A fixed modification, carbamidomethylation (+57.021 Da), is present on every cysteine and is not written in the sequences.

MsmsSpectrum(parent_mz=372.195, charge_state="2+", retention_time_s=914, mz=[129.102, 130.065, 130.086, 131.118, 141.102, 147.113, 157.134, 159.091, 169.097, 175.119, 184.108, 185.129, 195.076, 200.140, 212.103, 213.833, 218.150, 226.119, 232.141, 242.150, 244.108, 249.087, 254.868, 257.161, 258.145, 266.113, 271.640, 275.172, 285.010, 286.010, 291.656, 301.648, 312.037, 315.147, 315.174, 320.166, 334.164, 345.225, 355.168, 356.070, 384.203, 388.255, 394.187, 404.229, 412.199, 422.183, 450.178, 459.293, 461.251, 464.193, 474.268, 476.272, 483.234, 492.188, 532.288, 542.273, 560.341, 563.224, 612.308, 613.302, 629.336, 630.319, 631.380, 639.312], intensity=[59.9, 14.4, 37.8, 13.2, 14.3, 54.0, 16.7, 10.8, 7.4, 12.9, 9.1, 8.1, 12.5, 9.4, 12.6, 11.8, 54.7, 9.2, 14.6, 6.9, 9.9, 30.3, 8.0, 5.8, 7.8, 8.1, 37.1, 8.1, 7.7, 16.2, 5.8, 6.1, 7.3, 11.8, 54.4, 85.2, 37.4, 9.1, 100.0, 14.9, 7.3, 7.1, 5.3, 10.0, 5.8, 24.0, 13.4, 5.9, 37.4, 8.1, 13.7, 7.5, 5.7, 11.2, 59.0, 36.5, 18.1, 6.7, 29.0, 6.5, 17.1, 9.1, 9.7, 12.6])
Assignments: 129.102 (y1-H2O) | 130.086 (y1-NH3) | 147.113 (y1) | 159.091 (imm. W) | 184.108 (a2) | 195.076 (b2-NH3) | 200.140 (y2-H2O) | 212.103 (b2) | 218.150 (y2) | 226.119 (int PAG) | 266.113 (b3-NH3) | 315.147 (int AGW) | 315.174 (y6²⁺) | 404.229 (y3) | 412.199 (int PAGW) | 461.251 (y4) | 483.234 (int PAGWA) | 532.288 (y5) | 629.336 (y6)
Best candidate: NPAGWAK [firm]
Modifications: none
Elemental formula: C34H50N10O9
Bonds covered: 6 of 6
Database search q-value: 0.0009
Observed mass: 742.375 Da
Stretches of unproven order: none

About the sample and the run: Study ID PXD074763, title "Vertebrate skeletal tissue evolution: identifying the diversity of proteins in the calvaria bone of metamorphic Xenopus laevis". The sample analysed here came from Xenopus laevis. The sample: material: calvaria bone (frontoparietal); time: stage NF60 (metamorphic tadpole). Protease used: trypsin. Fragmentation was carried out by HCD, with Q Exactive HF-X as the instrument.